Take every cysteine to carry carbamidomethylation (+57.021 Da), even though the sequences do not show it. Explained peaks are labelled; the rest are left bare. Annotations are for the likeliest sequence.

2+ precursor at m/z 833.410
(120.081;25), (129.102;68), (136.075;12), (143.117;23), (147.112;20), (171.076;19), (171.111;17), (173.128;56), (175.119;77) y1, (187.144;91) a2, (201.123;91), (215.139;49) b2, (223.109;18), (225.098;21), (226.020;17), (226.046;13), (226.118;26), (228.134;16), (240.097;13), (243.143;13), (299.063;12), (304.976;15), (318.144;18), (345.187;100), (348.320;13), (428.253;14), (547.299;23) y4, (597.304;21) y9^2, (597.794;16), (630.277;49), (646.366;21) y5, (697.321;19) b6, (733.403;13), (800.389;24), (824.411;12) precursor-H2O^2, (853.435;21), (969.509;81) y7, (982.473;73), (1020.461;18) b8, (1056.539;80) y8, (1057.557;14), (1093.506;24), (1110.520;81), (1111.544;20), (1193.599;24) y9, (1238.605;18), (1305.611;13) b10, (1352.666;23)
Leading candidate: TLEEHSHWVWSVR
Estimated probability: 99%
Modified residues: none | Elemental formula: C76H108N22O21 | Matched intensity: 34% | Backbone bonds with an ion: 8 of 12 | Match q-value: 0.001 | Protein: EARP and GARP complex-interacting protein 1 (Eipr1, Q8K0G5) | Position in protein: 267-279 | Organism: Mus musculus

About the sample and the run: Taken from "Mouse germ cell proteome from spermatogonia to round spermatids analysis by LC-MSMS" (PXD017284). Sampled organism(s): Mus musculus. Conditions of this sample: material: male germ cells; fraction: fraction 3. Proteolytic enzyme: trypsin. These are HCD spectra acquired on Q Exactive HF.